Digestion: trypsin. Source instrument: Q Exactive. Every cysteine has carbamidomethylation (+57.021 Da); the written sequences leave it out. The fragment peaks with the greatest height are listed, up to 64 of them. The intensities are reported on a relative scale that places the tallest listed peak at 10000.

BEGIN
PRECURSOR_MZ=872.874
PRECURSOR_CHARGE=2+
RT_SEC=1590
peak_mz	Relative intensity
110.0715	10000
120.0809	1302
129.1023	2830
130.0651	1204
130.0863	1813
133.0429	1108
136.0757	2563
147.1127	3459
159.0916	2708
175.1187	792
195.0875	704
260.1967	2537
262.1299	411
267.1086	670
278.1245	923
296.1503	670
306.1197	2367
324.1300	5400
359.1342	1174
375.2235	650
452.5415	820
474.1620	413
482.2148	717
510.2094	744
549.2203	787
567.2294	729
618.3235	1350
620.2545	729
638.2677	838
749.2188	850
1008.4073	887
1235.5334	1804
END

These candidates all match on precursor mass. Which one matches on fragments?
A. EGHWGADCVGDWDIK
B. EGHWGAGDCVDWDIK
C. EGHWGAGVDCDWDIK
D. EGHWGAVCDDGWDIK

D (EGHWGAVCDDGWDIK).

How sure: near certain, 99%
Fragment ions:
110.0715,immonium H
129.1023,y_1-H2O
130.0863,y_1-NH3
133.0429,immonium C(cam)
147.1127,y_1
159.0916,immonium W
195.0875,int(GH)
260.1967,y_2
306.1197,b_3-H2O
324.1300,b_3
359.1342,int(DGW)
375.2235,y_3
474.1620,int(DDGW)
482.2148,a_4
510.2094,b_4
549.2203,b_5-H2O
567.2294,b_5
618.3235,y_5
620.2545,b_6-H2O
638.2677,b_6
1008.4073,y_8
1235.5334,y_11